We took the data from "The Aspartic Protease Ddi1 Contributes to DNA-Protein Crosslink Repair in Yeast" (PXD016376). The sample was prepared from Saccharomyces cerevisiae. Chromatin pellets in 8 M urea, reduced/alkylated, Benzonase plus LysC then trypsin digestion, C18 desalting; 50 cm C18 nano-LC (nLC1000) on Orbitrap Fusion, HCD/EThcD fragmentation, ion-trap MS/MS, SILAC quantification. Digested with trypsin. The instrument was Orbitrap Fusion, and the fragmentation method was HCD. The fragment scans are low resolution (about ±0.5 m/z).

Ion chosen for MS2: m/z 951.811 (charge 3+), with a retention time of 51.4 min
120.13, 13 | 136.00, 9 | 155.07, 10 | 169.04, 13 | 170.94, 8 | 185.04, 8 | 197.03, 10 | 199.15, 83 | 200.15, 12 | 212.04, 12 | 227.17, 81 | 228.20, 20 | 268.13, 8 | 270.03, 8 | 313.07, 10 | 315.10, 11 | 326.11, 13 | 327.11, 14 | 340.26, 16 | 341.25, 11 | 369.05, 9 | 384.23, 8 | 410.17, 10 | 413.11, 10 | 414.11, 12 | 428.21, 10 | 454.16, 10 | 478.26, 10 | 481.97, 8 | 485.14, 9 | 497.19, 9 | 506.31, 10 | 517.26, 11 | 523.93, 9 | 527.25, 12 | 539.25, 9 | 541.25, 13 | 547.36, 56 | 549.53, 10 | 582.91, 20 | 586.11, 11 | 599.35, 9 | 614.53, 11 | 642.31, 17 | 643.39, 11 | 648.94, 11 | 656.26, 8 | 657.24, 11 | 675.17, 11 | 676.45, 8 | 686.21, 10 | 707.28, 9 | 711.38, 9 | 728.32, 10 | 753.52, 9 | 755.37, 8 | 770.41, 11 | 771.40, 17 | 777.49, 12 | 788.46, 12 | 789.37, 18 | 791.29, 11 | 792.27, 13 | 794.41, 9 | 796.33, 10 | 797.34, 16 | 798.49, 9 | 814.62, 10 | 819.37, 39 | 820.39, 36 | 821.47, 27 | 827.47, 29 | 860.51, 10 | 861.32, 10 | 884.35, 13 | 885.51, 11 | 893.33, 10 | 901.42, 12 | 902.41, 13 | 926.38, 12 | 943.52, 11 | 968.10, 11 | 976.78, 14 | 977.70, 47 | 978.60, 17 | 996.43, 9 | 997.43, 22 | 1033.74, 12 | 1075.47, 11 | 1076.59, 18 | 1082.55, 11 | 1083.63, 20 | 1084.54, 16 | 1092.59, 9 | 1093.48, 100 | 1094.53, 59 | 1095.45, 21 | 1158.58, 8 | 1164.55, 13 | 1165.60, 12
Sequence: IILNSSC(+57.02)LPVESTQFAPSDSNSHTLK(+8.01)
Posterior probability: 99%
Calculated monoisotopic mass: 2852.4106 Da | Explained intensity: 35% | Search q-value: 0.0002 | Order not fixed by the main ion series: S6-C7, P9-E11, S12-F15, S18-D19, N21-S22, H23-T24
Marked peaks:
120.13: immonium F
155.07: y1
199.15: a2
227.17: b2
268.13: y2
340.26: b3
454.16: b4
506.31: y4
541.25: b5
547.36: y10++
707.28: y6
770.41: b7-H2O
788.46: b7
794.41: y7
814.62: y15++
901.42: b8
996.43: y9
1033.74: y19++
1093.48: y10
1094.53: y10 M+1
1164.55: y11